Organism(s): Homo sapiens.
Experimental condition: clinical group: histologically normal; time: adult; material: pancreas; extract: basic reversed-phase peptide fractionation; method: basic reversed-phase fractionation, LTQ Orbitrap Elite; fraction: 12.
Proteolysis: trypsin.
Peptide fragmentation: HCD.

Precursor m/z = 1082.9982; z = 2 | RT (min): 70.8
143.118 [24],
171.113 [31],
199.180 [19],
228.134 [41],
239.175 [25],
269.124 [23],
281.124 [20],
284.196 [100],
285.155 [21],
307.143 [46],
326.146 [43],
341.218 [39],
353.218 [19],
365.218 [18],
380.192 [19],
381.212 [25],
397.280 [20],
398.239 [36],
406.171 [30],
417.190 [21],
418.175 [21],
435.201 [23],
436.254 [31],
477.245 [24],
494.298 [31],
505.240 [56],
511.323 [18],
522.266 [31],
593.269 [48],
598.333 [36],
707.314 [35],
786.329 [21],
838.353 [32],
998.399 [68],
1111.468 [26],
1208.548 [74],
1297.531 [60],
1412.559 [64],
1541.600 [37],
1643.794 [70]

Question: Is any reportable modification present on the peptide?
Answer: Yes, this peptide has deamidation on N8, carbamidomethylation on C12 and carbamidomethylation on C18.

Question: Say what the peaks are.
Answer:
y2 +C[Carbamidomethyl]K: 307.143
y3 +Q: 435.201
y5 +SA: 593.269
y6 +N: 707.314
y7 +M: 838.353
y9 +LC[Carbamidomethyl]: 1111.468
y11 +GE: 1297.531
y12 +N[Deamidated]: 1412.559
y13 +E: 1541.600
b2 +GI: 171.113
b3 +I: 284.196
b4 +I: 397.280
b5 +N: 511.323
y3-H2O: 417.190
y3-NH3: 418.175
b5-NH3: 494.298
a2: 143.118
internal-IN: 228.134
internal-IIN: 341.218

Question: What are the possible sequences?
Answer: GIIINLEN[Deamidated]GELC[Carbamidomethyl]MNSAQC[Carbamidomethyl]K - 0.90

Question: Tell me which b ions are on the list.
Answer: b2, b3, b4 and b5.

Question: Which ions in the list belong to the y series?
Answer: y2, y3, y5, y6, y7, y9, y11, y12 and y13.

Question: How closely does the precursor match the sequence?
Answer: Referenced to the computed m/z of 1083.0054, the error is -6.7 ppm.

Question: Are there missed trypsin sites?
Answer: Missed cleavages: none.